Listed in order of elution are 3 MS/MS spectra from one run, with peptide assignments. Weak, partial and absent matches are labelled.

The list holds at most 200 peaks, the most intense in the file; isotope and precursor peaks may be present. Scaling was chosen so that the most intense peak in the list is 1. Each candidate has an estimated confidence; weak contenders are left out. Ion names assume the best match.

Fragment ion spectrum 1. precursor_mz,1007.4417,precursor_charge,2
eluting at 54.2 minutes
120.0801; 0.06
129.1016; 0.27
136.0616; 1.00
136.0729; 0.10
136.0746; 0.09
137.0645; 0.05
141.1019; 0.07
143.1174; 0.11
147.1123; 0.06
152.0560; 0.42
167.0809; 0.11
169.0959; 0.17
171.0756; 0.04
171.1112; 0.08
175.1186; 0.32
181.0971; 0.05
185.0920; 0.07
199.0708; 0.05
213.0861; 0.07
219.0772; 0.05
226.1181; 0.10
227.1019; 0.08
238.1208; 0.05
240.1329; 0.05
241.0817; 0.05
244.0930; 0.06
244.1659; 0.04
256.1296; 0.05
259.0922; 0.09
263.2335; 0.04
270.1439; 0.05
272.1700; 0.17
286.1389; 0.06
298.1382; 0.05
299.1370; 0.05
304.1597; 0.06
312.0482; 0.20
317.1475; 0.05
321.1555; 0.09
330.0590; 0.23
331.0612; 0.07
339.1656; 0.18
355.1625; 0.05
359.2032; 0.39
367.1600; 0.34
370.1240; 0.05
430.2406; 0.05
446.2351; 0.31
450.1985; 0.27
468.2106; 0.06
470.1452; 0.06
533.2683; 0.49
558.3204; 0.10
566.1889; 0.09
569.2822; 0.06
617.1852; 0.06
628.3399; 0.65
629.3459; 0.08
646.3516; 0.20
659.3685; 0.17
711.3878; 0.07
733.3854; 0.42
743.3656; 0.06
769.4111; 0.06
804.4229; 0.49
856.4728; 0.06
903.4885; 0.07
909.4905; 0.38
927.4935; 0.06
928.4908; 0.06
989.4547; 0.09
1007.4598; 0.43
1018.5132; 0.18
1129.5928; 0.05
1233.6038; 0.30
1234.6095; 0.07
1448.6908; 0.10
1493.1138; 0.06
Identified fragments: y1 +R (175.1186), y3 +PS (359.2032), y4 +S (446.2351), y5 +S (533.2683), y6 +L (646.3516), y7 +S (733.3854), y8 +A (804.4229), y9 +V (903.4885), y10 +D (1018.5132), y12 +SQ (1233.6038), y14 +SQ (1448.6908), b2 +(pyro)-QS (199.0708), b5 +S(ph)VT (566.1889), y6-H2O (628.3399), b4-H3PO4 (367.1600), b5-H3PO4 (468.2106), a2 (171.0756), int(VA-CO) (143.1174), int(SP-H2O) (167.0809), int(VA) (171.1112), int(SP) (185.0920), int(QD) (244.0930), int(DVA) (286.1389), int(TSQ-H2O) (299.1370), int(TSQ) (317.1475), y6-H2O M+1 (629.3459), y12 M+1 (1234.6095)
First choice: (pyro)-QSS(ph)VTSQSQDVASLSSPSR (tentative, 60%); or (pyro)-QSSVT(ph)SQSQDVASLSSPSR (doubtful, 35%)
The fragments leave the site open.
Protein: Calcium-transporting ATPase (Atp2b2, S4R1C4)
Position in protein: 1115-1133

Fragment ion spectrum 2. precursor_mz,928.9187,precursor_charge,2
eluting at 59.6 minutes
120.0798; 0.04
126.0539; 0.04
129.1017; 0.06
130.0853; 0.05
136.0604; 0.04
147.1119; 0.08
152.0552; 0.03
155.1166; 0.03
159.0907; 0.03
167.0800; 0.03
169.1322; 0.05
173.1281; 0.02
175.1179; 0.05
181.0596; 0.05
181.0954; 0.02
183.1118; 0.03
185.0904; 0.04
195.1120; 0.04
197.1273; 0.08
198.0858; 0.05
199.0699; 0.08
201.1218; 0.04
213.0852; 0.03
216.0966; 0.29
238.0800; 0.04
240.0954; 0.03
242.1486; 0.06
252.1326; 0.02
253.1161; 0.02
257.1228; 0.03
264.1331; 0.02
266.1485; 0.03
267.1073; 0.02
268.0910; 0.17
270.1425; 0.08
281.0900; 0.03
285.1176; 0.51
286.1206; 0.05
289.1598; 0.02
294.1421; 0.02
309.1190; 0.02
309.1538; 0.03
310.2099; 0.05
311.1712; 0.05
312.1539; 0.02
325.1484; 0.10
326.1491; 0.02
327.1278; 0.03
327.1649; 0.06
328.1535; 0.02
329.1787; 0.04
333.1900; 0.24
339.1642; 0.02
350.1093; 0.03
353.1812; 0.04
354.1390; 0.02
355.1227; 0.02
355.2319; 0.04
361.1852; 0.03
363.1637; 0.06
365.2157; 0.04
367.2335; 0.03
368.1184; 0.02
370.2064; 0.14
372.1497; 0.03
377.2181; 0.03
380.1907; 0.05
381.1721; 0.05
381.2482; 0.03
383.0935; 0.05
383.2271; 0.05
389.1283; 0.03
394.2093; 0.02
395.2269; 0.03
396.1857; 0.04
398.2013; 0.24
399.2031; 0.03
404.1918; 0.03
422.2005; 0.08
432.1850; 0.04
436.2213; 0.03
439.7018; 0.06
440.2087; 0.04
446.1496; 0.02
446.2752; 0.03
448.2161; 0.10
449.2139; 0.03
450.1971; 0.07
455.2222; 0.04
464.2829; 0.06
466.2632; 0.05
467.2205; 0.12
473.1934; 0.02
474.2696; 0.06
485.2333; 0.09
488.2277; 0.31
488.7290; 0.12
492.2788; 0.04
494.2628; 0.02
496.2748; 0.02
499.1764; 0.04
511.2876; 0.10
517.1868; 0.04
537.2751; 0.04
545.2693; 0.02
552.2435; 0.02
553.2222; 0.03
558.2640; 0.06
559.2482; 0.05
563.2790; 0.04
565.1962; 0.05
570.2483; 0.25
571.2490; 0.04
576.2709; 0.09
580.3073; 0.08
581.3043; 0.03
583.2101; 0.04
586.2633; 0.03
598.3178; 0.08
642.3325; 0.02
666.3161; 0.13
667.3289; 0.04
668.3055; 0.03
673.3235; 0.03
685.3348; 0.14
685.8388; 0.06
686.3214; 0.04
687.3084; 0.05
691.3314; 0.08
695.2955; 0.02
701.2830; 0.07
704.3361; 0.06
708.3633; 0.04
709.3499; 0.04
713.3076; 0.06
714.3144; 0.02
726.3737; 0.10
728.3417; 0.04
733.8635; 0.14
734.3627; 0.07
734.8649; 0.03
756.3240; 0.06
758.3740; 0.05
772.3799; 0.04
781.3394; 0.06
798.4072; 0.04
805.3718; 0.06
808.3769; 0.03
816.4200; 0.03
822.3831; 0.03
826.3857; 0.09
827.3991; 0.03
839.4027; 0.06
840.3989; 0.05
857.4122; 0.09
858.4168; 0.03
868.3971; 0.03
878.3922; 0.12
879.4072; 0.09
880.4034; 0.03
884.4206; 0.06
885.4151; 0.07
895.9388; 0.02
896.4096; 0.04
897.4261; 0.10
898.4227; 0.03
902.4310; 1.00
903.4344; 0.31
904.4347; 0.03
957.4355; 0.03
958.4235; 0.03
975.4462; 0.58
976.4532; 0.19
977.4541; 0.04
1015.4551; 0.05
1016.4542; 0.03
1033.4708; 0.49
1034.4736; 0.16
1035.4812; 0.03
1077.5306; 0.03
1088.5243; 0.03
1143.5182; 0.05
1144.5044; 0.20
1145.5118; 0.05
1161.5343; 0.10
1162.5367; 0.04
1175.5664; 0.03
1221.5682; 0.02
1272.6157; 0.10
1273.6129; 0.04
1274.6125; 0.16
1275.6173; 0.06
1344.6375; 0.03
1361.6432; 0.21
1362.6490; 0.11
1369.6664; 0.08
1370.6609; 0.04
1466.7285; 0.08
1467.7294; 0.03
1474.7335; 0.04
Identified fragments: y1 +K (147.1119), y2 +W (333.1900), y3 +D (448.2161), y4 +Q (576.2709), y5 +Q (704.3361), y6 +T (805.3718), y7 +P (902.4310), y8 +M (1033.4708), y9 +Q (1161.5343), y10 +L (1274.6125), y11 +S (1361.6432), y12 +L (1474.7335), b2 +SQ (216.0966), b3 +S(ph) (383.0935), b5 +LS (583.2101), y1-H2O (129.1017), y1-NH3 (130.0853), y4-H2O (558.2640), y4-NH3 (559.2482), y5-H2O (686.3214), y5-NH3 (687.3084), y7-H2O (884.4206), y8-H2O (1015.4551), y9-H2O (1143.5182), y9-NH3 (1144.5044), y13-H3PO4 2+ (772.3799), b2-H2O (198.0858), b2-NH3 (199.0699), b3-H3PO4 (285.1176), b4-H3PO4 (398.2013), b5-H3PO4 (485.2333), b5-H2O (565.1962), b6-H3PO4 (598.3178), b7-H3PO4 (726.3737), b8-H3PO4 (857.4122), int(LS-CO) (173.1281), int(LS-H2O) (183.1118), int(LS) (201.1218), int(LQ) (242.1486), int(QQ) (257.1228), int(S(ph)L) (281.0900), int(PTQ-H2O) (309.1538), int(SLQ-H2O) (311.1712), int(PTQ) (327.1649), int(SLQ) (329.1787), int(S(ph)LS-H2O) (350.1093), int(S(ph)LS) (368.1184), int(QQD) (372.1497), int(PTQQ) (455.2222), int(TQQD) (473.1934), int(PTQQD) (570.2483), int(PTQQDW) (756.3240), immonium W (159.0907), b3-H3PO4 M+1 (286.1206), b4-H3PO4 M+1 (399.2031), int(PTQQD) M+1 (571.2490), b8-H3PO4 M+1 (858.4168), y7 M+1 (903.4344), y7 M+2 (904.4347), y8-H2O M+1 (1016.4542), y8 M+1 (1034.4736), y8 M+2 (1035.4812), y9-NH3 M+1 (1145.5118), y9 M+1 (1162.5367), y10 M+1 (1275.6173), y11 M+1 (1362.6490)
First choice: SQS(ph)LSLQMPTQQDWK (confident, 99%)
Molecular formula: C76H122N21O29PS
Bonds covered: 13 of 14
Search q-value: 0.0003
Protein: AMP deaminase 3 (Ampd3, O08739)
Position in protein: 83-97

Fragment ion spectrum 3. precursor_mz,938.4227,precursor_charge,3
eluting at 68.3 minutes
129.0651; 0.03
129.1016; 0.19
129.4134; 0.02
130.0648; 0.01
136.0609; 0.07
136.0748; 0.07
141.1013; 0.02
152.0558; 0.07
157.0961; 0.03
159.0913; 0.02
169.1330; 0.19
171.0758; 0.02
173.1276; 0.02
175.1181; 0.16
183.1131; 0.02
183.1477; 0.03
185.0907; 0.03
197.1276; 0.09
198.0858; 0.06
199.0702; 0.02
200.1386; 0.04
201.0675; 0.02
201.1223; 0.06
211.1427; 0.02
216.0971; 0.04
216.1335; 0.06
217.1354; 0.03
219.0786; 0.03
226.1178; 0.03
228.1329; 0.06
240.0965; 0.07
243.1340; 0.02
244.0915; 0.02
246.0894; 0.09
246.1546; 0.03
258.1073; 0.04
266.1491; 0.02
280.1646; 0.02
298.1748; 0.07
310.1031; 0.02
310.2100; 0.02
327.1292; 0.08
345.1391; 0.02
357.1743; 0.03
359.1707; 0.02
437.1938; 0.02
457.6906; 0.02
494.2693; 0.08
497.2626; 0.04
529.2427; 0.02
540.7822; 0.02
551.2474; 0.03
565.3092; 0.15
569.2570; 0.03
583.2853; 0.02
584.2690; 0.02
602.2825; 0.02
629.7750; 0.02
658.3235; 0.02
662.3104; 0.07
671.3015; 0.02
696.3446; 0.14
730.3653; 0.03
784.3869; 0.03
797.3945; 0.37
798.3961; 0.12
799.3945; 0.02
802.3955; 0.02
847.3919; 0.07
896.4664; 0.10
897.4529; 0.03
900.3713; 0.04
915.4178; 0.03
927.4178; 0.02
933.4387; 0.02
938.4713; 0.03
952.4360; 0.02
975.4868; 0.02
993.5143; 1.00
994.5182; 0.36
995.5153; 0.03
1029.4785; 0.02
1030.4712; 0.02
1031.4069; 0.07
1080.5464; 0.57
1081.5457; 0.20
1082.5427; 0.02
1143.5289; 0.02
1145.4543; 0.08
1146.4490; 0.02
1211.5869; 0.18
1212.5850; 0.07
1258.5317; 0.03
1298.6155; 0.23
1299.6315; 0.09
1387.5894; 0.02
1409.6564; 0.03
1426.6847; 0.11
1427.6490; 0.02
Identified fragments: y1 +R (175.1181), y2 +A (246.1546), y4 +TF (494.2693), y5 +A (565.3092), y6 +M (696.3446), y7 +T (797.3945), y8 +V (896.4664), y9 +P (993.5143), y9 2+ (497.2626), y10 +S (1080.5464), y10 2+ (540.7822), y11 +M (1211.5869), y12 +S (1298.6155), y13 +Q (1426.6847), b2 +SK (216.1335), b8 (900.3713), b9 +M (1031.4069), b10 +N (1145.4543), b11 +L (1258.5317), b11 2+ (629.7750), b12 +E (1387.5894), y13-NH3 (1409.6564), b6-H2O (602.2825), b8-H3PO4 (802.3955), b9-H3PO4 (933.4387), int(SP-CO) (157.0961), int(PV-CO) (169.1330), int(VT-CO) (173.1276), int(VT-H2O) (183.1131), int(SP) (185.0907), int(PV) (197.1276), int(QS-H2O) (198.0858), int(NL-CO) (200.1386), int(SM-H2O) (201.0675), int(VT) (201.1223), int(QS) (216.0971), int(SM) (219.0786), int(NL) (228.1329), int(EQ-H2O) (240.0965), int(LE) (243.1340), int(MN) (246.0894), int(EQ) (258.1073), int(PVT-H2O) (280.1646), int(PVT) (298.1748), int(EQS-H2O) (327.1292), int(EQS) (345.1391), int(NLE) (357.1743), int(LMN) (359.1707), y7 M+1 (798.3961), y7 M+2 (799.3945), y9 M+1 (994.5182), y9 M+2 (995.5153), y10 M+1 (1081.5457), y10 M+2 (1082.5427), b10 M+1 (1146.4490), y11 M+1 (1212.5850)
First choice: SKSSTES(ph)LMNLEQSMSPVTMATFAR (doubtful, 30%); or SKS(ph)STESLMNLEQSMSPVTMATFAR (doubtful, 30%); or SKSS(ph)TESLMNLEQSMSPVTMATFAR (doubtful, 25%); or SKSST(ph)ESLMNLEQSMSPVTMATFAR (doubtful, 10%)
The fragments leave the site open.
Protein: Filamin A-interacting protein 1-like (Filip1l, Q6P6L0)
Position in protein: 957-981

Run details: Species: Mus musculus. The sample: extract: phosphopeptides (titanium dioxide enrichment). The digest was prepared with trypsin. Data acquired on Q Exactive.